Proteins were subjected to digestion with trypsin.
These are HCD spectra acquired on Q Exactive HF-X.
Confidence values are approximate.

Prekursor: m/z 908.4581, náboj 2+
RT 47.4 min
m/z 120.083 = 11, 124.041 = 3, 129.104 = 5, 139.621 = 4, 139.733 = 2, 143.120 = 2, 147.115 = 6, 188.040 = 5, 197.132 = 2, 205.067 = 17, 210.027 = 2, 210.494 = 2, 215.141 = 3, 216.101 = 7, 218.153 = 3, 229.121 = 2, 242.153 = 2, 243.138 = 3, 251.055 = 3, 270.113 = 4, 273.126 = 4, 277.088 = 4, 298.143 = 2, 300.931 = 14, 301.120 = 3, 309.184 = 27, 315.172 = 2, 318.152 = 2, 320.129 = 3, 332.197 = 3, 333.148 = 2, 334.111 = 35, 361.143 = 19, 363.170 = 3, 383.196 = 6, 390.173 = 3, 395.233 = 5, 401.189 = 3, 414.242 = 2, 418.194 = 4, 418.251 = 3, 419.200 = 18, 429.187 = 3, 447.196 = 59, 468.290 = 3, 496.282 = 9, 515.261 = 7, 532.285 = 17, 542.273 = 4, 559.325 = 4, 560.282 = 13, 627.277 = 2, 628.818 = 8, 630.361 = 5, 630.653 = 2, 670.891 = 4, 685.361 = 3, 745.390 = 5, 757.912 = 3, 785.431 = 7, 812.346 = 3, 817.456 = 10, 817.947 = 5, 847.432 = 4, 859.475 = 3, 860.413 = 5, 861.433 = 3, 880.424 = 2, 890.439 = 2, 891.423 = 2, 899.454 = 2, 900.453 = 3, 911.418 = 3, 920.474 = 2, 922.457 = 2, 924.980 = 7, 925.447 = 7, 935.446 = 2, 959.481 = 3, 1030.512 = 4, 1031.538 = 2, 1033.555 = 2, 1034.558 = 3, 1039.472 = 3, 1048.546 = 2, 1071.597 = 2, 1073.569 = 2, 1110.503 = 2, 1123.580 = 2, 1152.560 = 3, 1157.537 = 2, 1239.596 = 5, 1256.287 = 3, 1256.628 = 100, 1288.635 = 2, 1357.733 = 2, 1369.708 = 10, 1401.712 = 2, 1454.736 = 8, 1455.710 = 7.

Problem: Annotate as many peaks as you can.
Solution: 129.10 -> y1-H2O, 147.12 -> y1, 205.07 -> b2, 215.14 -> int. EI-CO, 218.15 -> y2, 243.14 -> int. EI, 270.11 -> b3-CH4SO, 277.09 -> int. M(ox)E, 298.14 -> int. PEA, 301.12 -> int. DAN, 315.17 -> y3-NH3, 332.20 -> y3, 334.11 -> b3, 383.20 -> b4-CH4SO, 390.17 -> int. M(ox)EI, 419.20 -> a4, 429.19 -> b4-H2O, 447.20 -> b4, 496.28 -> b5-CH4SO, 532.29 -> a5, 542.27 -> b5-H2O, 559.33 -> y5, 560.28 -> b5, 628.82 -> y12++, 630.36 -> y6, 685.36 -> y13++, 745.39 -> y7, 860.41 -> y8, 899.45 -> p-H2O++, 959.48 -> y9, 1030.51 -> y10, 1239.60 -> y12-NH3, 1256.63 -> y12, 1369.71 -> y13

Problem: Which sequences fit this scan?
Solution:
1. GM(ox)EIIPEAVDDANINAK	near certain, 99%

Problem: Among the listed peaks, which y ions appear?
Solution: y1, y2, y3, y5, y6, y7, y8, y9, y10, y12 and y13.

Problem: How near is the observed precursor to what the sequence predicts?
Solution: The deviation from the calculated m/z of 908.4433 is +16.3 ppm.

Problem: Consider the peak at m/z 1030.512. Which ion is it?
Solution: m/z 1030.512 corresponds to y10, i.e. the last 10 residues (AVDDANINAK), charge 1+.